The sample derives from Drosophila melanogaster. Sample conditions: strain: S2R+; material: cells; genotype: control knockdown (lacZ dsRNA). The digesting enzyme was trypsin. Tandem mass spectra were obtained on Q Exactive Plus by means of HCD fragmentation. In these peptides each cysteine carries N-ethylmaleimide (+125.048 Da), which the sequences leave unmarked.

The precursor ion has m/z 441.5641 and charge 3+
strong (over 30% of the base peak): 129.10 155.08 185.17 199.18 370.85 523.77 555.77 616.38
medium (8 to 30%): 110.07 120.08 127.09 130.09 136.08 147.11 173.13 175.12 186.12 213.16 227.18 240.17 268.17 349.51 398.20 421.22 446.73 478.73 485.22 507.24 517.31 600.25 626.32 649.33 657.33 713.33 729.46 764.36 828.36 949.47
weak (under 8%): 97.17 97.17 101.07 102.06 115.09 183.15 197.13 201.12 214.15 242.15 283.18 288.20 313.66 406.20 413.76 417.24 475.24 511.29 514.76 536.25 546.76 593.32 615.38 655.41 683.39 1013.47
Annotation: imm(Y) (136.08), y(1) (175.12), a(2) (185.17), b(2) (213.16), internal-PGK (283.18), y(9) 3+ (370.85), internal-PGKD (398.20), y(3)-CH4SO (421.22), y(7)-CH4SO 2+ (446.73), y(8)-CH4SO 2+ (475.24), y(7) 2+ (478.73), y(3) (485.22), y(8) 2+ (507.24), internal-PGKDL (511.29), y(9)-CH4SO 2+ (523.77), y(4)-CH4SO (536.25), y(9)-H2O 2+ (546.76), y(9) 2+ (555.77), b(6)-NH3 (593.32), y(4) (600.25), internal-PGKDLD (626.32), y(5)-CH4SO (649.33), y(5) (713.33), y(6)-CH4SO (764.36), y(6) (828.36), y(8)-CH4SO (949.47), y(8) (1013.47)
Sequence: LVPGKDLDYM(+15.99)R
Confidence: near certain, 99%
Modified residues: oxidation on M10
Chemical formula: C58H95N15O18S
Share of listed intensity explained: 51%
Bond coverage: 8 of 10
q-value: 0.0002
Protein: Protein tudor (tud, P25823)
Location: 1481-1491
Taxon: Drosophila melanogaster